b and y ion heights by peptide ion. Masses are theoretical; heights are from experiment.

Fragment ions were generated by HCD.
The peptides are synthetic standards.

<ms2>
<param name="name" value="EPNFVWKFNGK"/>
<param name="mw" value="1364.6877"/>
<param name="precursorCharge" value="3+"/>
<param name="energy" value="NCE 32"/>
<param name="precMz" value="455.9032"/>
<msms>
  <pt x="147.113" i="14" annotation="y1"/>
  <pt x="204.134" i="23" annotation="y2"/>
  <pt x="227.103" i="1" annotation="b2"/>
  <pt x="233.126" i="2" annotation="y4++"/>
  <pt x="297.174" i="14" annotation="y5++"/>
  <pt x="318.177" i="28" annotation="y3"/>
  <pt x="390.214" i="63" annotation="y6++"/>
  <pt x="439.748" i="37" annotation="y7++"/>
  <pt x="465.246" i="100" annotation="y4"/>
  <pt x="513.282" i="20" annotation="y8++"/>
  <pt x="570.303" i="12" annotation="y9++"/>
  <pt x="593.341" i="72" annotation="y5"/>
  <pt x="610.298" i="4" annotation="b10++"/>
  <pt x="618.830" i="2" annotation="y10++"/>
  <pt x="779.420" i="60" annotation="y6"/>
  <pt x="878.488" i="16" annotation="y7"/>
  <pt x="1025.557" i="1" annotation="y8"/>
</msms>
</ms2>

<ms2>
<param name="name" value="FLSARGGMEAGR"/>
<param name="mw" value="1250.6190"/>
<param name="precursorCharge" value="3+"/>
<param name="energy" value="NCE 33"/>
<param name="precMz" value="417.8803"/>
<msms>
  <pt x="175.119" i="6" annotation="y1"/>
  <pt x="232.140" i="2" annotation="y2"/>
  <pt x="261.160" i="3" annotation="b2"/>
  <pt x="303.178" i="9" annotation="y3"/>
  <pt x="417.206" i="2" annotation="y8++"/>
  <pt x="432.220" i="2" annotation="y4"/>
  <pt x="452.725" i="4" annotation="y9++"/>
  <pt x="475.232" i="1" annotation="b9++"/>
  <pt x="496.241" i="100" annotation="y10++"/>
  <pt x="552.783" i="36" annotation="y11++"/>
  <pt x="563.261" i="1" annotation="y5"/>
  <pt x="620.282" i="3" annotation="y6"/>
  <pt x="677.304" i="12" annotation="y7"/>
</msms>
</ms2>

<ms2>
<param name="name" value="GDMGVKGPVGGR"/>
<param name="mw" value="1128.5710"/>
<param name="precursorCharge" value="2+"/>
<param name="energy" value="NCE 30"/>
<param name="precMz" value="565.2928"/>
<msms>
  <pt x="173.056" i="1" annotation="b2"/>
  <pt x="175.119" i="4" annotation="y1"/>
  <pt x="232.140" i="1" annotation="y2"/>
  <pt x="289.162" i="8" annotation="y3"/>
  <pt x="304.096" i="4" annotation="b3"/>
  <pt x="335.703" i="22" annotation="y7++"/>
  <pt x="361.118" i="29" annotation="b4"/>
  <pt x="385.238" i="5" annotation="y8++"/>
  <pt x="388.230" i="1" annotation="y4"/>
  <pt x="413.748" i="18" annotation="y9++"/>
  <pt x="460.186" i="18" annotation="b5"/>
  <pt x="479.269" i="100" annotation="y10++"/>
  <pt x="485.283" i="22" annotation="y5"/>
  <pt x="536.782" i="4" annotation="y11++"/>
  <pt x="542.305" i="99" annotation="y6"/>
  <pt x="588.281" i="2" annotation="b6"/>
  <pt x="645.302" i="5" annotation="b7"/>
  <pt x="670.399" i="70" annotation="y7"/>
  <pt x="769.468" i="8" annotation="y8"/>
  <pt x="826.489" i="17" annotation="y9"/>
  <pt x="841.424" i="2" annotation="b9"/>
  <pt x="955.467" i="1" annotation="b11"/>
  <pt x="957.530" i="2" annotation="y10"/>
</msms>
</ms2>

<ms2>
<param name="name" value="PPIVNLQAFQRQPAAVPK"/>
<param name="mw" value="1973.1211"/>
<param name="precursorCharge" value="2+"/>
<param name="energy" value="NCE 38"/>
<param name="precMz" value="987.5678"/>
<msms>
  <pt x="147.113" i="35" annotation="y1"/>
  <pt x="195.113" i="17" annotation="b2"/>
  <pt x="244.166" i="100" annotation="y2"/>
  <pt x="308.197" i="42" annotation="b3"/>
  <pt x="343.234" i="11" annotation="y3"/>
  <pt x="407.265" i="40" annotation="b4"/>
  <pt x="521.308" i="18" annotation="b5"/>
  <pt x="582.361" i="10" annotation="y6"/>
  <pt x="632.862" i="12" annotation="b11++"/>
  <pt x="634.392" i="12" annotation="b6"/>
  <pt x="696.891" i="12" annotation="b12++"/>
  <pt x="745.417" i="11" annotation="b13++"/>
  <pt x="762.451" i="10" annotation="b7"/>
  <pt x="780.936" i="22" annotation="b14++"/>
  <pt x="816.454" i="33" annotation="b15++"/>
  <pt x="1212.685" i="21" annotation="y11"/>
  <pt x="1340.743" i="16" annotation="y12"/>
  <pt x="1567.870" i="23" annotation="y14"/>
</msms>
</ms2>

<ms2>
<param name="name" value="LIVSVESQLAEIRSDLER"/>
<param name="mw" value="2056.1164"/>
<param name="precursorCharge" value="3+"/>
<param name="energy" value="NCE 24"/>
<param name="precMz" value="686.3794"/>
<msms>
  <pt x="175.119" i="3" annotation="y1"/>
  <pt x="227.175" i="60" annotation="b2"/>
  <pt x="326.244" i="11" annotation="b3"/>
  <pt x="413.276" i="5" annotation="b4"/>
  <pt x="444.749" i="2" annotation="y7++"/>
  <pt x="509.270" i="7" annotation="y8++"/>
  <pt x="544.788" i="10" annotation="y9++"/>
  <pt x="665.360" i="7" annotation="y11++"/>
  <pt x="708.876" i="14" annotation="y12++"/>
  <pt x="773.397" i="34" annotation="y13++"/>
  <pt x="822.931" i="20" annotation="y14++"/>
  <pt x="866.447" i="56" annotation="y15++"/>
  <pt x="915.981" i="100" annotation="y16++"/>
  <pt x="972.523" i="5" annotation="y17++"/>
</msms>
</ms2>

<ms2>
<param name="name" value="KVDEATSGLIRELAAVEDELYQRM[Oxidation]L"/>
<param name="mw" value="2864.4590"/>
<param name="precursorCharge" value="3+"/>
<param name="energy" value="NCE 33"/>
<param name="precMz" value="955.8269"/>
<msms>
  <pt x="132.102" i="22" annotation="y1"/>
  <pt x="228.171" i="54" annotation="b2"/>
  <pt x="343.198" i="83" annotation="b3"/>
  <pt x="472.240" i="22" annotation="b4"/>
  <pt x="543.277" i="23" annotation="b5"/>
  <pt x="650.349" i="32" annotation="b12++"/>
  <pt x="726.360" i="26" annotation="y5"/>
  <pt x="742.409" i="35" annotation="b14++"/>
  <pt x="949.497" i="40" annotation="b18++"/>
  <pt x="968.487" i="45" annotation="y7"/>
  <pt x="1070.560" i="27" annotation="b20++"/>
  <pt x="1162.102" i="36" annotation="y20++"/>
  <pt x="1197.620" i="43" annotation="y21++"/>
  <pt x="1319.655" i="100" annotation="y23++"/>
  <pt x="1369.189" i="35" annotation="y24++"/>
</msms>
</ms2>

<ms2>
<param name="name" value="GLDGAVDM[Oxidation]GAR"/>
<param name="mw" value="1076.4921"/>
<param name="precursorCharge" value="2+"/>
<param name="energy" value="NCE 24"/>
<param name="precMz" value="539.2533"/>
<msms>
  <pt x="171.113" i="51" annotation="b2"/>
  <pt x="175.119" i="6" annotation="y1"/>
  <pt x="246.156" i="2" annotation="y2"/>
  <pt x="286.140" i="31" annotation="b3"/>
  <pt x="303.178" i="9" annotation="y3"/>
  <pt x="332.658" i="5" annotation="y6++"/>
  <pt x="343.161" i="14" annotation="b4"/>
  <pt x="368.176" i="1" annotation="y7++"/>
  <pt x="396.687" i="5" annotation="y8++"/>
  <pt x="414.198" i="28" annotation="b5"/>
  <pt x="450.213" i="13" annotation="y4"/>
  <pt x="454.201" i="31" annotation="y9++"/>
  <pt x="510.743" i="5" annotation="y10++"/>
  <pt x="513.267" i="11" annotation="b6"/>
  <pt x="565.240" i="87" annotation="y5"/>
  <pt x="628.294" i="2" annotation="b7"/>
  <pt x="664.308" i="100" annotation="y6"/>
  <pt x="735.345" i="20" annotation="y7"/>
  <pt x="775.329" i="1" annotation="b8"/>
  <pt x="792.367" i="57" annotation="y8"/>
  <pt x="903.388" i="1" annotation="b10"/>
  <pt x="907.394" i="87" annotation="y9"/>
</msms>
</ms2>

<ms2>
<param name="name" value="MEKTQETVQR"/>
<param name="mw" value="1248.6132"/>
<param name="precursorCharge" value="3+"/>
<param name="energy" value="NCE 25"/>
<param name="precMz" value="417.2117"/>
<msms>
  <pt x="175.119" i="28" annotation="y1"/>
  <pt x="303.178" i="44" annotation="y2"/>
  <pt x="402.246" i="47" annotation="y3"/>
  <pt x="495.272" i="58" annotation="y8++"/>
  <pt x="503.294" i="55" annotation="y4"/>
  <pt x="559.794" i="100" annotation="y9++"/>
  <pt x="618.292" i="8" annotation="b5"/>
  <pt x="632.336" i="25" annotation="y5"/>
  <pt x="760.395" i="9" annotation="y6"/>
  <pt x="861.442" i="32" annotation="y7"/>
</msms>
</ms2>

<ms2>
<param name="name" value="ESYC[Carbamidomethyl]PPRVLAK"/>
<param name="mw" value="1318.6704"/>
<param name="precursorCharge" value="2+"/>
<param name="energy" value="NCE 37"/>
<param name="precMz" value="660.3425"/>
<msms>
  <pt x="147.113" i="16" annotation="y1"/>
  <pt x="217.082" i="11" annotation="b2"/>
  <pt x="218.150" i="7" annotation="y2"/>
  <pt x="390.758" i="13" annotation="y7++"/>
  <pt x="470.773" i="4" annotation="y8++"/>
  <pt x="586.404" i="4" annotation="y5"/>
  <pt x="683.456" i="15" annotation="y6"/>
  <pt x="780.509" i="100" annotation="y7"/>
  <pt x="940.540" i="26" annotation="y8"/>
  <pt x="1103.603" i="9" annotation="y9"/>
  <pt x="1173.572" i="3" annotation="b10"/>
</msms>
</ms2>

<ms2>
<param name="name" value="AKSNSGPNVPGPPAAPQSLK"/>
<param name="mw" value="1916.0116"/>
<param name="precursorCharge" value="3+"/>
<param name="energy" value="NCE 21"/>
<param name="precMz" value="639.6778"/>
<msms>
  <pt x="147.113" i="1" annotation="y1"/>
  <pt x="200.139" i="1" annotation="b2"/>
  <pt x="286.674" i="1" annotation="y5++"/>
  <pt x="378.685" i="2" annotation="b8++"/>
  <pt x="401.214" i="1" annotation="b4"/>
  <pt x="406.237" i="1" annotation="y8++"/>
  <pt x="428.220" i="11" annotation="b9++"/>
  <pt x="454.764" i="32" annotation="y9++"/>
  <pt x="476.746" i="2" annotation="b10++"/>
  <pt x="483.274" i="1" annotation="y10++"/>
  <pt x="488.246" i="1" annotation="b5"/>
  <pt x="505.257" i="5" annotation="b11++"/>
  <pt x="531.801" i="100" annotation="y11++"/>
  <pt x="545.268" i="4" annotation="b6"/>
  <pt x="553.783" i="4" annotation="b12++"/>
  <pt x="572.340" i="3" annotation="y5"/>
  <pt x="581.335" i="2" annotation="y12++"/>
  <pt x="637.828" i="1" annotation="b14++"/>
  <pt x="643.377" i="1" annotation="y6"/>
  <pt x="673.347" i="2" annotation="b15++"/>
  <pt x="686.883" i="2" annotation="y14++"/>
  <pt x="714.414" i="1" annotation="y7"/>
  <pt x="715.394" i="1" annotation="y15++"/>
  <pt x="756.363" i="6" annotation="b8"/>
  <pt x="811.467" i="11" annotation="y8"/>
  <pt x="855.432" i="36" annotation="b9"/>
  <pt x="859.447" i="1" annotation="y18++"/>
  <pt x="908.520" i="5" annotation="y9"/>
  <pt x="965.541" i="7" annotation="y10"/>
  <pt x="1009.506" i="9" annotation="b11"/>
  <pt x="1062.594" i="13" annotation="y11"/>
</msms>
</ms2>

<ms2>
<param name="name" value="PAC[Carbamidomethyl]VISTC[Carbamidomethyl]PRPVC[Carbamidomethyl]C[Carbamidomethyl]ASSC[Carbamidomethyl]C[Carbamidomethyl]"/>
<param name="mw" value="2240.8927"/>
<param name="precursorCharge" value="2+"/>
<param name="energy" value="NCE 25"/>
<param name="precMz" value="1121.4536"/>
<msms>
  <pt x="169.097" i="13" annotation="b2"/>
  <pt x="179.048" i="11" annotation="y1"/>
  <pt x="329.128" i="77" annotation="b3"/>
  <pt x="339.079" i="40" annotation="y2"/>
  <pt x="426.111" i="12" annotation="y3"/>
  <pt x="428.196" i="100" annotation="b4"/>
  <pt x="513.143" i="11" annotation="y4"/>
  <pt x="541.280" i="61" annotation="b5"/>
  <pt x="628.312" i="13" annotation="b6"/>
  <pt x="904.242" i="17" annotation="y7"/>
  <pt x="1032.433" i="17" annotation="b18++"/>
  <pt x="1100.363" i="11" annotation="y9"/>
  <pt x="1142.545" i="20" annotation="b10"/>
  <pt x="1338.666" i="21" annotation="b12"/>
  <pt x="1353.517" i="61" annotation="y11"/>
  <pt x="1513.547" i="42" annotation="y12"/>
  <pt x="1614.595" i="29" annotation="y13"/>
  <pt x="1701.627" i="99" annotation="y14"/>
  <pt x="1729.764" i="14" annotation="b15"/>
  <pt x="1814.711" i="47" annotation="y15"/>
  <pt x="1903.828" i="10" annotation="b17"/>
  <pt x="1913.780" i="9" annotation="y16"/>
</msms>
</ms2>

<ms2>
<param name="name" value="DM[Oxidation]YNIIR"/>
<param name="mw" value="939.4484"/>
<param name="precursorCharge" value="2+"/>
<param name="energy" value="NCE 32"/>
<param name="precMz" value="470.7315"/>
<msms>
  <pt x="175.119" i="25" annotation="y1"/>
  <pt x="263.070" i="26" annotation="b2"/>
  <pt x="288.203" i="18" annotation="y2"/>
  <pt x="339.700" i="1" annotation="y5++"/>
  <pt x="401.287" i="18" annotation="y3"/>
  <pt x="413.218" i="1" annotation="y6++"/>
  <pt x="426.133" i="2" annotation="b3"/>
  <pt x="515.330" i="47" annotation="y4"/>
  <pt x="540.176" i="2" annotation="b4"/>
  <pt x="653.260" i="1" annotation="b5"/>
  <pt x="678.393" i="100" annotation="y5"/>
  <pt x="825.429" i="1" annotation="y6"/>
</msms>
</ms2>

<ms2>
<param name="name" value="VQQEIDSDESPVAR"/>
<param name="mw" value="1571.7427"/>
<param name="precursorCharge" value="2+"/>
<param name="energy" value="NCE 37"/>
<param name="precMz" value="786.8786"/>
<msms>
  <pt x="175.119" i="27" annotation="y1"/>
  <pt x="228.134" i="68" annotation="b2"/>
  <pt x="246.156" i="12" annotation="y2"/>
  <pt x="345.224" i="3" annotation="y3"/>
  <pt x="356.193" i="21" annotation="b3"/>
  <pt x="442.277" i="35" annotation="y4"/>
  <pt x="485.235" i="14" annotation="b4"/>
  <pt x="529.309" i="55" annotation="y5"/>
  <pt x="598.320" i="1" annotation="b5"/>
  <pt x="658.352" i="68" annotation="y6"/>
  <pt x="773.379" i="23" annotation="y7"/>
  <pt x="860.411" i="86" annotation="y8"/>
  <pt x="975.438" i="100" annotation="y9"/>
  <pt x="1088.522" i="60" annotation="y10"/>
  <pt x="1217.564" i="41" annotation="y11"/>
  <pt x="1327.601" i="11" annotation="b12"/>
  <pt x="1345.623" i="33" annotation="y12"/>
</msms>
</ms2>

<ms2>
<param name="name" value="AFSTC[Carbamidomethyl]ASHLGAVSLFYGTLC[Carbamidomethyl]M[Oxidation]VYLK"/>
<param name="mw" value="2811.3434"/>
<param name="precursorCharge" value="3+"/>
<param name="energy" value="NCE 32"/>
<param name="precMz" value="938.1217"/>
<msms>
  <pt x="147.113" i="44" annotation="y1"/>
  <pt x="219.113" i="31" annotation="b2"/>
  <pt x="260.197" i="19" annotation="y2"/>
  <pt x="423.260" i="60" annotation="y3"/>
  <pt x="552.251" i="39" annotation="b11++"/>
  <pt x="601.785" i="14" annotation="b12++"/>
  <pt x="645.301" i="16" annotation="b13++"/>
  <pt x="669.364" i="17" annotation="y5"/>
  <pt x="829.395" i="82" annotation="y6"/>
  <pt x="942.479" i="44" annotation="y7"/>
  <pt x="975.435" i="35" annotation="b9"/>
  <pt x="1032.457" i="14" annotation="b10"/>
  <pt x="1100.548" i="100" annotation="y9"/>
  <pt x="1103.494" i="72" annotation="b11"/>
  <pt x="1202.562" i="49" annotation="b12"/>
  <pt x="1203.586" i="19" annotation="y21++"/>
  <pt x="1263.611" i="76" annotation="y10"/>
  <pt x="1289.594" i="39" annotation="b13"/>
  <pt x="1402.678" i="41" annotation="b14"/>
  <pt x="1410.680" i="19" annotation="y11"/>
  <pt x="1549.747" i="15" annotation="b15"/>
</msms>
</ms2>